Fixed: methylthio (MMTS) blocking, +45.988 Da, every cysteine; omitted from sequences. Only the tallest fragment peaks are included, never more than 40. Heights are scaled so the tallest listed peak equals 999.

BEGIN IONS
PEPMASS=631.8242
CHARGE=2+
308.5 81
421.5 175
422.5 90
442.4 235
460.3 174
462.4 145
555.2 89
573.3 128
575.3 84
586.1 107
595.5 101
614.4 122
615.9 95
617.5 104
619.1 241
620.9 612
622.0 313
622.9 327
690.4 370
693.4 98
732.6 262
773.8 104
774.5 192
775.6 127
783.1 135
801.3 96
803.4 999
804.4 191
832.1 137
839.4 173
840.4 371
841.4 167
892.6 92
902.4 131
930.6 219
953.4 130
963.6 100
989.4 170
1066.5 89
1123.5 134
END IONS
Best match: SGESVIDIDLSK
Estimated probability: 99%
Other possibilities: n/a
PTMs: none
Formula: C53H91N13O22
Calculated mass: 1261.6402 Da
Error: -5.0 ppm
Backbone bonds with an ion: 6 of 11
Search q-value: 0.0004
Measured neutral mass: 1261.634 Da
Fragment assignments:
460.3 → b5
462.4 → y4
555.2 → b6-H2O
573.3 → b6
575.3 → y5
622.9 → parent-H2O++
690.4 → y6
801.3 → b8
803.4 → y7
804.4 → y7 iso1
902.4 → y8
989.4 → y9

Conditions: Sample: Bemisia tabaci. Experimental condition: material: whole adult insects; medium: cotton seedlings. The enzyme used for digestion was trypsin. The peptides were measured on LTQ Orbitrap Velos. Fragment masses are of low resolution, good to about 0.5 m/z.